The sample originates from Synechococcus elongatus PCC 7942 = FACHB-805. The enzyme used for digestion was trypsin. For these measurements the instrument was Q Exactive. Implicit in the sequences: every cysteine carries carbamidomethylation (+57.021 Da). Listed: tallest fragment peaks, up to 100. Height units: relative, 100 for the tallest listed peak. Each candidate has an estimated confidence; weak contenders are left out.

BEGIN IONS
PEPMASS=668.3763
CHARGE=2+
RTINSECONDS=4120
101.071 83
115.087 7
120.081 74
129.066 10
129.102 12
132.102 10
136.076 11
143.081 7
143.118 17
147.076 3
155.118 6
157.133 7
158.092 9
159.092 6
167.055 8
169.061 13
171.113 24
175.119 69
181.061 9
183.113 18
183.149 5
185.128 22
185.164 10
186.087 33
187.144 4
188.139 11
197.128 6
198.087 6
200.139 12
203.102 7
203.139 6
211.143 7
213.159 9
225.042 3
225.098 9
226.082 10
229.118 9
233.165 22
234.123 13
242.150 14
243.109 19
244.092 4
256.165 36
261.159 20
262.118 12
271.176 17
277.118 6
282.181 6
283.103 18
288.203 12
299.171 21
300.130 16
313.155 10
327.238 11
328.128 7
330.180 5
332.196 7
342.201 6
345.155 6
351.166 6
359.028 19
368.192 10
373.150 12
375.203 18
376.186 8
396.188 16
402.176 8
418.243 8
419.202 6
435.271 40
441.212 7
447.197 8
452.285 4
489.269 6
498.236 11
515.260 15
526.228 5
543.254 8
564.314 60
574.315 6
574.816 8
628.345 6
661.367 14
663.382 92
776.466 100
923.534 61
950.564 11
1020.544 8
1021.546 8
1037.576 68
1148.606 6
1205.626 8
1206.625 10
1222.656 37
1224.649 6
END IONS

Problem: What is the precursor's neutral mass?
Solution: From (m/z − 1.00728) × 2 we get 1334.738 Da.

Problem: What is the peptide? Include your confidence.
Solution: IGQNFLVEFIR
P(correct): 0.99
Other candidates: none in contention

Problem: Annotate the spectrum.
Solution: 776.466 (y6+), 663.382 (y5+), 101.071 (imm(Q)), 120.081 (imm(F)), 175.119 (y1+), 1037.576 (y8+), 923.534 (y7+), 564.314 (y4+), 435.271 (y3+), 1222.656 (y10+), 186.087 (internal GQ), 171.113 (b2+), 233.165 (internal FL-CO), 299.171 (b3+), 261.159 (internal FL), 243.109 (internal QN), 375.203 (internal NFL), 143.118 (a2+), 271.176 (a3+), 396.188 (b4-NH3+), 300.130 (internal GQN), 234.123 (internal NF-CO), 288.203 (y2+), 262.118 (internal NF), 185.164 (internal LV-CO), 1206.625 (y10-NH3+ iso1), 213.159 (internal LV), 229.118 (internal VE), 158.092 (y1-NH3+), 418.243 (y3-NH3+), 1021.546 (y8-NH3+ iso1), 447.197 (internal GQNF), 574.816 (y9-H2O++ iso1), 1020.544 (y8-NH3+), 376.186 (internal VEF), 1205.626 (y10-NH3+), 543.254 (b5-NH3+), 332.196 (y5++), 1148.606 (y9-NH3+), 277.118 (internal EF), 574.315 (y9-H2O++), 342.201 (internal LVE), 489.269 (internal FLVE)